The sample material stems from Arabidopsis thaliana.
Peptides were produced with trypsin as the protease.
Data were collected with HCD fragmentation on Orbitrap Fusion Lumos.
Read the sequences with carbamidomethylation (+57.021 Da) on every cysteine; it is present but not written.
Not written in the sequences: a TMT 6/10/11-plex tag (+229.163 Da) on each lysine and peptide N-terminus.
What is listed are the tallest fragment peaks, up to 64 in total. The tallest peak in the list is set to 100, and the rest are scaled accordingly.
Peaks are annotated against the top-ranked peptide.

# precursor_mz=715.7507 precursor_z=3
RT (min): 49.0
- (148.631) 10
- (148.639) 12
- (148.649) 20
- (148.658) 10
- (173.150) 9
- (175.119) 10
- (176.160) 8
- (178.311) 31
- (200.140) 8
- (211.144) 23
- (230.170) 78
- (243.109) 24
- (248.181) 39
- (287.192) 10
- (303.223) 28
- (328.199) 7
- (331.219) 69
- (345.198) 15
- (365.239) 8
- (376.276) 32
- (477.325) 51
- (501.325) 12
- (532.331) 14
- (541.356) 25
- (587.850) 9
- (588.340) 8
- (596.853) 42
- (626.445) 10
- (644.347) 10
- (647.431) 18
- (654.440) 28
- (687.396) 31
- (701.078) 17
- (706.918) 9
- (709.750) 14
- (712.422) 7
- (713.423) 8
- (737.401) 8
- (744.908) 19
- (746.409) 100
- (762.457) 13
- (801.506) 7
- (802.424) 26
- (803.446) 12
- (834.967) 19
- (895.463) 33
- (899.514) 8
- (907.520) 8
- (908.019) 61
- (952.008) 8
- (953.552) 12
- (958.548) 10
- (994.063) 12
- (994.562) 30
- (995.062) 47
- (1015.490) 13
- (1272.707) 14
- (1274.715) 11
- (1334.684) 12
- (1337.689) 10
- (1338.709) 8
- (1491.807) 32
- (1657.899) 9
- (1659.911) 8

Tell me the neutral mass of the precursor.
M = (m/z − 1.00728) × 3 = 2144.230 Da.

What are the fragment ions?
y9++ 746.409; intact tag 230.170; b1 331.219; y12++ 908.019; y2 477.325; y6++ 596.853; y9 1491.807; y1 376.276; b4 654.440; a1 303.223; b3 541.356; int PL 211.144; b11++ 834.967; y5++ 532.331; p-H2O+++ 709.750; b7 953.552; a4 626.445; y6-H2O++ 587.850; y9-H2O++ 737.401; y6-NH3++ 588.340; y12-NH3++ 899.514

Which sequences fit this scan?
TPLIPSDEKNDTK
Confidence: very high, 99%